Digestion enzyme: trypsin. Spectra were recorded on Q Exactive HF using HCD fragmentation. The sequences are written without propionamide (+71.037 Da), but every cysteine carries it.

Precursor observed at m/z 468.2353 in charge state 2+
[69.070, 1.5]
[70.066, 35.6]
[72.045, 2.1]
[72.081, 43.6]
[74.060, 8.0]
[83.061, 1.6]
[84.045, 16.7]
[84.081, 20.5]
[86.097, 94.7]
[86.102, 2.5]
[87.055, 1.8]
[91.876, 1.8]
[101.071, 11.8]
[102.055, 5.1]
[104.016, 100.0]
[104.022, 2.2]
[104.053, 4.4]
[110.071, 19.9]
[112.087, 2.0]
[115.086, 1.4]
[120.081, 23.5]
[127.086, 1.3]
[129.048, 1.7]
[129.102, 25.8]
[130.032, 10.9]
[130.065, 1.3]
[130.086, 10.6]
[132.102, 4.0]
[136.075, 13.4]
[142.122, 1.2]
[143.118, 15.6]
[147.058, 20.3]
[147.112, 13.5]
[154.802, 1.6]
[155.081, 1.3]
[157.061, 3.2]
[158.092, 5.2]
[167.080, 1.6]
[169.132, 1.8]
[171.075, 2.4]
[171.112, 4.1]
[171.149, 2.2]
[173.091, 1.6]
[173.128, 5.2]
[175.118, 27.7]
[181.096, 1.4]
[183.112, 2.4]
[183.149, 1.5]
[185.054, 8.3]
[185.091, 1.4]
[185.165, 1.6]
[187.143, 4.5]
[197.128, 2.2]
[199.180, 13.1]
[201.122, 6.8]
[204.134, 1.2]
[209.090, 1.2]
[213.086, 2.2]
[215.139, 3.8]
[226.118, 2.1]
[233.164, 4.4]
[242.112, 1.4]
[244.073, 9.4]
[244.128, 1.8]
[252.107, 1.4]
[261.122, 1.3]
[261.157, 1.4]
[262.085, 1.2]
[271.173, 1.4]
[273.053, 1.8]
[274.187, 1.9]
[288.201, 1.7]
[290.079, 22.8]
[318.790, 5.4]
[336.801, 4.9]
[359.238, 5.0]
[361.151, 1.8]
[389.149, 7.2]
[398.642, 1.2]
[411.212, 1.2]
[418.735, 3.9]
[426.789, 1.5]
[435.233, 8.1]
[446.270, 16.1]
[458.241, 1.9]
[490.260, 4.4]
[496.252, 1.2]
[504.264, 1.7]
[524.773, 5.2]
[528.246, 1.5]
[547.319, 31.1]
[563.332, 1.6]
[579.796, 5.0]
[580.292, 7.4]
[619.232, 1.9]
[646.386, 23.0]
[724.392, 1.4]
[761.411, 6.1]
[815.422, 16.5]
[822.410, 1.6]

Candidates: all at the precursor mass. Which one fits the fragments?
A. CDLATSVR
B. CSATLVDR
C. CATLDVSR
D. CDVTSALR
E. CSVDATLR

Answer: D

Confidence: confident, 99%
What each peak is:
175.12,y1
288.20,y2
359.24,y3
446.27,y4
547.32,y5
646.39,y6
761.41,y7
290.08,b2
389.15,b3
158.09,y1-NH3
271.17,y2-NH3
147.06,a1
262.09,a2
361.15,a3
72.08,imm V
74.06,imm T
86.10,imm L/I
112.09,imm R-NH3